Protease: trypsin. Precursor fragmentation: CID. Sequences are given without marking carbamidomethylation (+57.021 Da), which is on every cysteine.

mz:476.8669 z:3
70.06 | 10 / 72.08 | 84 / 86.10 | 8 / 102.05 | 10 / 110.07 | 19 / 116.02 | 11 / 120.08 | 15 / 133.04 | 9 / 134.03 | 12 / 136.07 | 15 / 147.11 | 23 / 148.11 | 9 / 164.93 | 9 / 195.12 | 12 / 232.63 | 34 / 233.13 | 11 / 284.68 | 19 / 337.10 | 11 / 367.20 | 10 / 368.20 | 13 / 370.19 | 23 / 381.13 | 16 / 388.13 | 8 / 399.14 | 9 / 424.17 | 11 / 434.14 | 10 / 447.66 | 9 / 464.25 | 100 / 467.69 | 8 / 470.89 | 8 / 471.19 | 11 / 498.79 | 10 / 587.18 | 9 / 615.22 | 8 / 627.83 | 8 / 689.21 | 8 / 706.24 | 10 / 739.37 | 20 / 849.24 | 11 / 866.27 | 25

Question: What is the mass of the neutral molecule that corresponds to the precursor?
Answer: 1427.579 Da [(m/z − 1.00728) × 3].

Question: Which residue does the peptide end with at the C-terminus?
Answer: Lysine (K).

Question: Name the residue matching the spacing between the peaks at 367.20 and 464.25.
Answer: Difference 97.05, in line with proline (P) (residue mass 97.05).

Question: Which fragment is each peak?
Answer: 147.11 (y1), 367.20 (y3), 464.25 (y4), 232.63 (y4^2+), 399.14 (b3), 706.24 (b5), 866.27 (b6), 381.13 (b3-H2O), 133.04 (a1), 471.19 (precursor-NH3^3+), 70.06 (immonium P), 72.08 (immonium V), 110.07 (immonium H), 120.08 (immonium F), 136.07 (immonium Y)

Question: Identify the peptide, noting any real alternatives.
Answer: CTHFCCVPGYK
Match probability: 99%

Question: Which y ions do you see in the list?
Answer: y1, y3 and y4.

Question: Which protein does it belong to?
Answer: Cytochrome B (petA, I3R7V4), residues 230 to 240.

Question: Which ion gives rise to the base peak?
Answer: m/z 464.25 is due to y4, that is, the last 4 residues (PGYK), charge 1+.